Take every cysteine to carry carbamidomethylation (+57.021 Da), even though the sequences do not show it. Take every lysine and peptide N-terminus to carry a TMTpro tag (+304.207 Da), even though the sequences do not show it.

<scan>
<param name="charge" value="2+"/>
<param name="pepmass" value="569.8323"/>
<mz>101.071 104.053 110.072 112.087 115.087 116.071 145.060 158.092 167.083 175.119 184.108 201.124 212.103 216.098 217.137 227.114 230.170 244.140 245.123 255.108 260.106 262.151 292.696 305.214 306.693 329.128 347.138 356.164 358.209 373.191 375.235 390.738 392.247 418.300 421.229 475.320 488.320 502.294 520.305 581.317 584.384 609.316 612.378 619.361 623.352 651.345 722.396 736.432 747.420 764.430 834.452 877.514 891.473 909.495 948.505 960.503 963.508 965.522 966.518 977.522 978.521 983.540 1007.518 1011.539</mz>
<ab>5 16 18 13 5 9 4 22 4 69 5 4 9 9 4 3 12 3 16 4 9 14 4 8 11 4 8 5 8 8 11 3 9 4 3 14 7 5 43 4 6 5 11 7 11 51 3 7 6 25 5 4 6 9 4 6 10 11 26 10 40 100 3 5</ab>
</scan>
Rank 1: SQMLLSR (0.99)
PTMs: only the fixed ones; Mass error: -0.0 ppm; Explained intensity: 48%; Backbone bonds with an ion: 6 of 6; Source protein: Protein NipSnap homolog 1 (NIPSNAP1, Q9BPW8); Position in protein: 156-162; Organism: Homo sapiens; Order not shown by the fragments: none
Fragment ions:
y_1	175.119
b_3	651.345
b_2	520.305
b_4	764.430
y_1-NH3	158.092
y_2-NH3	245.123
Imm-M	104.053
y_2	262.151
Imm-R-NH3	112.087
a_3	623.352
y_3	375.235
b_1	392.247
internal QM	260.106
tag ion	305.214
internal QML	373.191
y_3-NH3	358.209
a_4	736.432
y_4	488.320
y_5	619.361
y_6	747.420
b_2-H2O	502.294
Imm-Q	101.071
b_5	877.514
internal LS	201.124
y_2-H2O	244.140

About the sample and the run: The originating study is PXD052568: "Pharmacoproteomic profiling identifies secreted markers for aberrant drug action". This one is from Homo sapiens. The sample: strain: HepaRG. Peptides were produced with trypsin as the protease.